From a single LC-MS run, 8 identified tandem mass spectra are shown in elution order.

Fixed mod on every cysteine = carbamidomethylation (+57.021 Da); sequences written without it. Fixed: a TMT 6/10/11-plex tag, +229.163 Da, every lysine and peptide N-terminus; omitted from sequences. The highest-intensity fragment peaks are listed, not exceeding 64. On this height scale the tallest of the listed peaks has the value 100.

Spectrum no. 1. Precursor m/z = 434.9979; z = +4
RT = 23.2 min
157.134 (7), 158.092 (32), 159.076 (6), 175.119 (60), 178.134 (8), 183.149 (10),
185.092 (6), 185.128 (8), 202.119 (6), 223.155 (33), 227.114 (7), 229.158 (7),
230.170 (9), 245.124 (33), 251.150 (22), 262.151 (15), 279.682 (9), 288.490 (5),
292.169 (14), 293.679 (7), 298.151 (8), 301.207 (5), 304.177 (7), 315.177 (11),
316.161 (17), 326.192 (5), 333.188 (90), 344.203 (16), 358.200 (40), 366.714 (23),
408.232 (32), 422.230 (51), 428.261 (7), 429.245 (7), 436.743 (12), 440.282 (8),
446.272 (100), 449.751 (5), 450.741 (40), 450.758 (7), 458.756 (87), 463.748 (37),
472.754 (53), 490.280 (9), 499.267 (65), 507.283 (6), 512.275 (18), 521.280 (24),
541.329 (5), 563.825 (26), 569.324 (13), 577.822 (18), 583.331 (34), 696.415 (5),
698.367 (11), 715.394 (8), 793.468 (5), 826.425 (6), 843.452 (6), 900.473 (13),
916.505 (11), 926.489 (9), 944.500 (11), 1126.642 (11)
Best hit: AREEQTPLHIASR (0.99)
Share of listed intensity explained: 67%
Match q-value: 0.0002
Source protein: Ankyrin-2 (Ank2, Q8C8R3)
Organism: Mus musculus
Fragment matches: 175.119 y1, 262.151 y2, 333.188 y3, 446.272 y4, 583.331 y5, 292.169 y5²⁺, 696.415 y6, 793.468 y7, 301.207 b1, 229.158 b2²⁺, 293.679 b3²⁺, 715.394 b4, 358.200 b4²⁺, 843.452 b5, 422.230 b5²⁺, 944.500 b6, 472.754 b6²⁺, 521.280 b7²⁺, 577.822 b8²⁺, 158.092 y1-NH3, 245.124 y2-NH3, 315.177 y3-H2O, 316.161 y3-NH3, 428.261 y4-H2O, 429.245 y4-NH3, 440.282 b2-NH3, 569.324 b3-NH3, 698.367 b4-NH3, 826.425 b5-NH3, 926.489 b6-H2O, 463.748 b6-H2O²⁺, 512.275 b7-H2O²⁺, 916.505 a6, 157.134 internal IA-CO, 159.076 internal AS, 185.128 internal IA, 223.155 internal LH-CO, 251.150 internal LH, 230.170 whole tag

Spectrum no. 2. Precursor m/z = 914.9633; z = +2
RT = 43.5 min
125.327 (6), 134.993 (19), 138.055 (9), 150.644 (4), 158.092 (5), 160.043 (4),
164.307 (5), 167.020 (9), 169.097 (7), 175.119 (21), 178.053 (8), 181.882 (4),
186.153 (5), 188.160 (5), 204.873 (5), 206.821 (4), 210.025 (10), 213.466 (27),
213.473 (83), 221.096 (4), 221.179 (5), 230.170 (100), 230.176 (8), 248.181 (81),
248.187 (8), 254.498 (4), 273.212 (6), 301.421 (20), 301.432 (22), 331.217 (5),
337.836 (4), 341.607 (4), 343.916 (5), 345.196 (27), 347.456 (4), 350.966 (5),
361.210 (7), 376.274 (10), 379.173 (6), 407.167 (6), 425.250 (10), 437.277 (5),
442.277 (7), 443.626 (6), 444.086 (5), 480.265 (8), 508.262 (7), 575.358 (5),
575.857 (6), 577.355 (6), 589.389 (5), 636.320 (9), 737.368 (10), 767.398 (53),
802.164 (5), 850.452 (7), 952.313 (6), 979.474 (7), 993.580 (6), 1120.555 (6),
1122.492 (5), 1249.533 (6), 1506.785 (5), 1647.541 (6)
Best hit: DYQTLPDGHMPAVR (0.99)
Share of listed intensity explained: 35%
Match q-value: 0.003
Source protein: Actin-binding LIM protein 1 (Ablim1, Q8K4G5)
Organism: Mus musculus
Fragment matches: 175.119 y1, 442.277 y4, 767.398 y7, 979.474 y9, 345.196 b1, 508.262 b2, 636.320 b3, 737.368 b4, 850.452 b5, 158.092 y1-NH3, 425.250 y4-NH3, 480.265 a2, 407.167 internal PDGH, 230.170 whole tag

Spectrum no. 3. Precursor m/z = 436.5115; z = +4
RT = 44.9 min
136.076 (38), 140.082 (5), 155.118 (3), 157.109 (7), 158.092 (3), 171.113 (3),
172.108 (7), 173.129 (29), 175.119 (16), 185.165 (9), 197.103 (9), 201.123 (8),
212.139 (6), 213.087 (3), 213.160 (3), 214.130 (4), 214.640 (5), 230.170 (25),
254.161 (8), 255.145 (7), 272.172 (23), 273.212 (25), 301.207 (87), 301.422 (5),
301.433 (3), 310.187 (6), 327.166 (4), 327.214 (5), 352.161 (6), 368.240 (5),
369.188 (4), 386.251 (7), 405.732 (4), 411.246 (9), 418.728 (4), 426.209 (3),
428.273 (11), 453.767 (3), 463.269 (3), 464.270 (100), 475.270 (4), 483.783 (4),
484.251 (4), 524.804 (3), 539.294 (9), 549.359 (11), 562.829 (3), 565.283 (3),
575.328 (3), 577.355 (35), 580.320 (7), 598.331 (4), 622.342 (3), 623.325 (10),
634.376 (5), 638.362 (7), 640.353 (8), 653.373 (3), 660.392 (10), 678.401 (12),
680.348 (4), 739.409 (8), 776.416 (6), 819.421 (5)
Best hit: AYLTVLGRPDRPR (0.99)
Share of listed intensity explained: 79%
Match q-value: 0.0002
Source protein: MKIAA0756 protein (Nfasc, Q6ZQ54)
Organism: Mus musculus
Fragment matches: 175.119 y1, 272.172 y2, 428.273 y3, 214.640 y3²⁺, 640.353 y5, 483.783 y8²⁺, 301.207 b1, 464.270 b2, 577.355 b3, 678.401 b4, 157.109 y1-H2O, 158.092 y1-NH3, 254.161 y2-H2O, 255.145 y2-NH3, 411.246 y3-NH3, 622.342 y5-H2O, 623.325 y5-NH3, 418.728 y7-NH3²⁺, 475.270 y8-NH3²⁺, 524.804 y9-NH3²⁺, 575.328 y10-NH3²⁺, 660.392 b4-H2O, 273.212 a1, 549.359 a3, 171.113 internal LG, 173.129 internal TV-CO, 185.165 internal VL-CO, 201.123 internal TV, 213.087 internal PD, 213.160 internal VL, 214.130 internal GR, 327.214 internal LGR, 369.188 internal RPD, 426.209 internal GRPD, 136.076 Y immonium, 230.170 whole tag

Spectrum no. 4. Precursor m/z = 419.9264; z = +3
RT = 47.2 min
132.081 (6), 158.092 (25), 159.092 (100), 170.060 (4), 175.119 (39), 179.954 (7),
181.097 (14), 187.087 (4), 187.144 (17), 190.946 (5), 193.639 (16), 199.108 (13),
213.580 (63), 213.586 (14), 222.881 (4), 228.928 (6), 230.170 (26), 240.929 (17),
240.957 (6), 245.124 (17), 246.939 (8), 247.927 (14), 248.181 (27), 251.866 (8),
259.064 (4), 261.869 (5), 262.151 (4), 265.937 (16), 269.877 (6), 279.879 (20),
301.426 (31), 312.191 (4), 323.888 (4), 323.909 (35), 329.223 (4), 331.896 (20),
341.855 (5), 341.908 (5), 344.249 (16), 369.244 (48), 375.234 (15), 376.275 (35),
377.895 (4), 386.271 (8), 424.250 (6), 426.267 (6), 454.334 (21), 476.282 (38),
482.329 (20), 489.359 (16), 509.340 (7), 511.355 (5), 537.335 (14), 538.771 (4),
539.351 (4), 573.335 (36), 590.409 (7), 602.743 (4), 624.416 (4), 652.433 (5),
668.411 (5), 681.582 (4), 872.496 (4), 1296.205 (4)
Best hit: RLWPTLSR (0.99)
Share of listed intensity explained: 37%
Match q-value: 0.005
Source protein: Myotubularin-related protein 5 (Sbf1, Q6ZPE2)
Organism: Mus musculus
Fragment matches: 175.119 y1, 262.151 y2, 375.234 y3, 476.282 y4, 573.335 y5, 872.496 y7, 386.271 b1, 193.639 b1²⁺, 158.092 y1-NH3, 245.124 y2-NH3, 482.329 b2-NH3, 668.411 b3-NH3, 312.191 internal PTL, 159.092 W immonium, 230.170 whole tag

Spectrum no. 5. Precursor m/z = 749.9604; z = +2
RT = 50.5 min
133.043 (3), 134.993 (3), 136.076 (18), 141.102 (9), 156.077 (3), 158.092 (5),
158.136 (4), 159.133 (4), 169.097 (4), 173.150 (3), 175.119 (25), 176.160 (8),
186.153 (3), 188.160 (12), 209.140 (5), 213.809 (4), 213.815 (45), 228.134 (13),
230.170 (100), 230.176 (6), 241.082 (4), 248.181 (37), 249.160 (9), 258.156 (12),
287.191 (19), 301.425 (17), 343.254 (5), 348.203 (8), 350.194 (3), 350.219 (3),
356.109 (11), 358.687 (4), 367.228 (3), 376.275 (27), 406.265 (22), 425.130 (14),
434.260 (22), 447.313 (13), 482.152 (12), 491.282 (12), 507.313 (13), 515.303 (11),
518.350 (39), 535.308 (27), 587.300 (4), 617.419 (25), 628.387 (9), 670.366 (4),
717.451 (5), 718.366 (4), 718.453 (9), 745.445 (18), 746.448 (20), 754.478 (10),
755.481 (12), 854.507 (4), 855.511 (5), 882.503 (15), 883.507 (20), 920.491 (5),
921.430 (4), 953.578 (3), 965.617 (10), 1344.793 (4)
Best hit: GFTPLHVAAK (0.99)
Share of listed intensity explained: 46%
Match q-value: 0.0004
Fragment matches: 376.275 y1, 447.313 y2, 518.350 y3, 617.419 y4, 754.478 y5, 287.191 b1, 434.260 b2, 535.308 b3, 745.445 b5, 882.503 b6, 406.265 a2, 507.313 a3, 717.451 a5, 854.507 a6, 348.203 internal PLH, 350.219 internal LHV, 230.170 whole tag, 855.511 a6+i

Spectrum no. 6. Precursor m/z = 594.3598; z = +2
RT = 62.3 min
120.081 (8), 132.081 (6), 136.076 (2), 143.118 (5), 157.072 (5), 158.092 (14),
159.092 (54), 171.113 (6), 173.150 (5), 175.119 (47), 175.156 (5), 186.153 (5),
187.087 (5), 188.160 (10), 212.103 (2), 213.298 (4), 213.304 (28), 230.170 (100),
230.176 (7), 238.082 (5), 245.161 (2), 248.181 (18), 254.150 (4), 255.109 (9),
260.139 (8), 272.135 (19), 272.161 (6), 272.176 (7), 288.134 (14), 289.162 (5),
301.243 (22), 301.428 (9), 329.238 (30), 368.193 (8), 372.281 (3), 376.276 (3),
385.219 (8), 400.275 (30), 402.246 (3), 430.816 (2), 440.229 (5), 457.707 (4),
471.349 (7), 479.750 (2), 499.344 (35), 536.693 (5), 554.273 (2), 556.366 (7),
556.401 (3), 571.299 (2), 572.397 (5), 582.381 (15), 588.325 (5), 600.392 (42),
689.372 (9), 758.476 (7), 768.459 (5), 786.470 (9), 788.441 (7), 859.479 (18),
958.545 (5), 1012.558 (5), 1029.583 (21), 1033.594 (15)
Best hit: VAVTWLNR (0.99)
Share of listed intensity explained: 71%
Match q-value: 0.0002
Source protein: A-type potassium channel modulatory protein DPP6 (Dpp6, Q9Z218)
Organism: Mus musculus
Fragment matches: 175.119 y1, 289.162 y2, 402.246 y3, 588.325 y4, 689.372 y5, 788.441 y6, 859.479 y7, 329.238 b1, 400.275 b2, 499.344 b3, 600.392 b4, 786.470 b5, 158.092 y1-NH3, 272.135 y2-NH3, 385.219 y3-NH3, 571.299 y4-NH3, 582.381 b4-H2O, 768.459 b5-H2O, 301.243 a1, 372.281 a2, 471.349 a3, 572.397 a4, 758.476 a5, 143.118 internal AV-CO, 171.113 internal AV, 254.150 internal AVT-H2O, 260.139 internal TW-CO, 272.161 internal AVT, 288.134 internal TW, 159.092 W immonium, 230.170 whole tag

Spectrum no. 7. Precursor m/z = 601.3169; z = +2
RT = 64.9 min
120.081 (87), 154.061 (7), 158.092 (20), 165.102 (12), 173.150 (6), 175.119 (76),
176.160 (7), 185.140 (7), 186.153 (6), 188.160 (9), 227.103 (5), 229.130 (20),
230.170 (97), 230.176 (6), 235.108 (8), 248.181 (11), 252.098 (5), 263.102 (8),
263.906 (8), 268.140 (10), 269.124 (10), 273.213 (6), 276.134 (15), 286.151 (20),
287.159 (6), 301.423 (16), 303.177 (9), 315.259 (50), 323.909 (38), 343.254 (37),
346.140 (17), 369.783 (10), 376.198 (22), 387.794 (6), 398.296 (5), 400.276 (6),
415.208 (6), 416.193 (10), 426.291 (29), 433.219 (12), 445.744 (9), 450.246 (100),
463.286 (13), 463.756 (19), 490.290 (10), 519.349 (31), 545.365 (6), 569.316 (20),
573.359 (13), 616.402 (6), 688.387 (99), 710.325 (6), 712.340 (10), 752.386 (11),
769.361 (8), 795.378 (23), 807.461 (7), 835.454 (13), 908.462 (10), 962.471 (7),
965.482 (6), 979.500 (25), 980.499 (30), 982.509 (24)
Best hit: LM[+15.9949]FDFQR (0.99)
Share of listed intensity explained: 59%
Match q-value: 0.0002
Source protein: Prickle-like protein 2 (Prickle2, Q80Y24)
Organism: Mus musculus
Fragment matches: 175.119 y1, 303.177 y2, 450.246 y3, 712.340 y5, 343.254 b1, 490.290 b2, 752.386 b4, 158.092 y1-NH3, 286.151 y2-NH3, 433.219 y3-NH3, 795.378 y6-CH4SO, 426.291 b2-CH4SO, 573.359 b3-CH4SO, 688.387 b4-CH4SO, 835.454 b5-CH4SO, 315.259 a1, 569.316 p-CH4SO²⁺, 120.081 F immonium, 230.170 whole tag

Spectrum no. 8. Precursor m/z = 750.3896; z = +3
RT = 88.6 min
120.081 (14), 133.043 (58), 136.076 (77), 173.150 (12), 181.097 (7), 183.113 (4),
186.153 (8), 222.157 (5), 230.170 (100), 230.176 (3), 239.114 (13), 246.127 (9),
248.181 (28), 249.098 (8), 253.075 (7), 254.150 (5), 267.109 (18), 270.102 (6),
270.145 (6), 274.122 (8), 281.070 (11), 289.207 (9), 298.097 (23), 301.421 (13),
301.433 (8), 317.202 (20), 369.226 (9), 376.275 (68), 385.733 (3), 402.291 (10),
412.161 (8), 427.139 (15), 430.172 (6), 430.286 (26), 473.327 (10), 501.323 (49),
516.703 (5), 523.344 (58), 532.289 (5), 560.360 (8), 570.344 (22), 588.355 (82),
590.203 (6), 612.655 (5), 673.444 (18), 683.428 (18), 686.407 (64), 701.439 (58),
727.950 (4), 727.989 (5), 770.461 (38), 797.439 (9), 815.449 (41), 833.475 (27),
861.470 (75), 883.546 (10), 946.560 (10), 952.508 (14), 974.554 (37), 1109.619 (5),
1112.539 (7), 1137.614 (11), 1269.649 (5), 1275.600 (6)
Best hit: SLASLCLYCHEYFK (0.99)
Share of listed intensity explained: 84%
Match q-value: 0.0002
Source protein: Protein S100-A3 (S100a3, P62818)
Organism: Mus musculus
Fragment matches: 376.275 y1, 523.344 y2, 686.407 y3, 815.449 y4, 952.508 y5, 1112.539 y6, 1275.600 y7, 317.202 b1, 430.286 b2, 501.323 b3, 588.355 b4, 701.439 b5, 861.470 b6, 974.554 b7, 1137.614 b8, 797.439 y4-H2O, 570.344 b4-H2O, 683.428 b5-H2O, 289.207 a1, 402.291 a2, 473.327 a3, 560.360 a4, 673.444 a5, 833.475 a6, 946.560 a7, 1109.619 a8, 239.114 internal HE-CO, 246.127 internal LC-CO, 249.098 internal HE-H2O, 267.109 internal HE, 270.102 internal CH-CO, 274.122 internal LC, 298.097 internal CH, 412.161 internal HEY-H2O, 427.139 internal CHE, 430.172 internal HEY, 590.203 internal YCHE, 120.081 F immonium, 133.043 C(cam) immonium, 136.076 Y immonium, 230.170 whole tag

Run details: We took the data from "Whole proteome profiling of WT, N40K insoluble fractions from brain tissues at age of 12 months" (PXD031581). Sample source (organism): Mus musculus. Insoluble proteome of hippocampus from 12-month-old wild-type and N40K transgenic mice (splicing-related Alzheimer's disease model) was profiled to find protein changes in insoluble fractions. Samples were TMT-multiplexed and fractionated by basic pH reverse-phase chromatography before LC-MS/MS. Sample conditions: run type: fraction series; material: hippocampus; time: 12 months of age; extract: RIPA-insoluble fraction (8 M urea, 2% SDS); tmt mix: wild type and N40K transgenic; fraction: 30. The peptides come from proteins digested with trypsin. For these measurements the instrument was Q Exactive HF and fragmentation was done by HCD.